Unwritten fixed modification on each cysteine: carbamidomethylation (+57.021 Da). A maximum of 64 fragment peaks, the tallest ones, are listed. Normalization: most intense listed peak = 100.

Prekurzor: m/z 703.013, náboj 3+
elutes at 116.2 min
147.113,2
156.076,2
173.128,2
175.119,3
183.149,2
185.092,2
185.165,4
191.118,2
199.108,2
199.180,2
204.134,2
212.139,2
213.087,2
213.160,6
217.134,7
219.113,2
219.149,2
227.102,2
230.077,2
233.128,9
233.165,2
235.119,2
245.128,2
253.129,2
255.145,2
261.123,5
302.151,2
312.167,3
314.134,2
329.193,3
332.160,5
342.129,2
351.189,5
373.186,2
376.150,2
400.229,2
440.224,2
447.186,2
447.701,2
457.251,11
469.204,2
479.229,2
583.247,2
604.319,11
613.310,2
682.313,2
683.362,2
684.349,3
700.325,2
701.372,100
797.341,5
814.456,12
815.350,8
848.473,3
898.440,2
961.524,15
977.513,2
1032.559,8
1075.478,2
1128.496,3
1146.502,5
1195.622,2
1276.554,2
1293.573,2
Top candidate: ENKDNVDPYAFLPFGAGPR
Estimated confidence: secure
Could also be: none
Chemical formula: C96H139N25O29 | Theoretical neutral mass: 2106.0171 Da | Share of listed intensity explained: 85% | Bond coverage: 12 of 18 | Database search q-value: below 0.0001 | Protein match: unspecific monooxygenase (LOC127377913, A0A8C4GY36) | Measured neutral mass: 2106.017 Da
Fragment assignments:
m/z 175.119: y1
m/z 185.092: DP-28 internal
m/z 191.118: AF-28 internal
m/z 213.087: DP internal
m/z 217.134: PF-28 internal
m/z 219.113: AF internal
m/z 230.077: DN internal
m/z 233.128: PY-28 internal
m/z 245.128: PF internal
m/z 255.145: y2-17
m/z 261.123: PY internal
m/z 302.151: PFG internal
m/z 312.167: y3-17
m/z 329.193: y3
m/z 332.160: PYA internal
m/z 351.189: y7(2+)
m/z 373.186: PFGA internal
m/z 376.150: DPY internal
m/z 400.229: y4
m/z 440.224: y5-17
m/z 447.186: DPYA internal
m/z 447.701: b8-18(2+)
m/z 457.251: y5
m/z 469.204: b4-18
m/z 479.229: PYAF internal
m/z 583.247: b5-18
m/z 604.319: y6
m/z 682.313: b6-18
m/z 684.349: y7-17
m/z 700.325: b6
m/z 701.372: y7
m/z 797.341: b7-18
m/z 814.456: y8
m/z 815.350: b7
m/z 961.524: y9
m/z 1032.559: y10
m/z 1075.478: b9
m/z 1128.496: b10-18
m/z 1146.502: b10
m/z 1195.622: y11
m/z 1276.554: b11-17
m/z 1293.573: b11

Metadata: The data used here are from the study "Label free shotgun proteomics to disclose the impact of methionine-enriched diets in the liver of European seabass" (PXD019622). Source organism: Dicentrarchus labrax. Sample conditions: material: liver; time: 85 days of feeding. The proteins underwent trypsin digestion. The mass spectrometer used for acquisition was Q Exactive.